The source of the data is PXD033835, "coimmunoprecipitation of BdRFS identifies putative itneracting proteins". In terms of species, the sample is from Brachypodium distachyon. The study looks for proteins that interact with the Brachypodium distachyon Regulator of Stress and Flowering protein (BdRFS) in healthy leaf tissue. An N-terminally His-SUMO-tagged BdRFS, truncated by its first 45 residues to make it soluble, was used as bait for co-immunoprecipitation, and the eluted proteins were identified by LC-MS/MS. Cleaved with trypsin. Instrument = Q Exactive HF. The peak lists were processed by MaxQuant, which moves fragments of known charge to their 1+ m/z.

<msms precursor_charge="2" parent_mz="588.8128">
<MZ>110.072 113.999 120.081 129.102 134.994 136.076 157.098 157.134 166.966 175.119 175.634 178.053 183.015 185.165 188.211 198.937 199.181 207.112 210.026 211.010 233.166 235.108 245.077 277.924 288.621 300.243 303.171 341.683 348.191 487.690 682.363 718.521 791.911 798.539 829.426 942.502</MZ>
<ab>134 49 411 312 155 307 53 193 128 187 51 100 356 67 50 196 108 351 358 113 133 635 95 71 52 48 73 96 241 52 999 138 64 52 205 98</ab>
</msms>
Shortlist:
  AYLFPQNPAR - 0.90
Mods: none
Elemental formula: C55H81N15O14
Mass error: +2.0 ppm
Intensity explained: 52%
Backbone bonds with an ion: 4 of 9
Species: Brachypodium distachyon
Observed mass: 1175.611 Da
Residues whose order the peaks leave open: A1-Y2, P5-A9
Peak assignments:
682.363 → y6+
235.108 → b2+
120.081 → immonium F
207.112 → a2+
136.076 → immonium Y
348.191 → b3+
829.426 → y7+
175.119 → y1+
942.502 → y8+
341.683 → y6++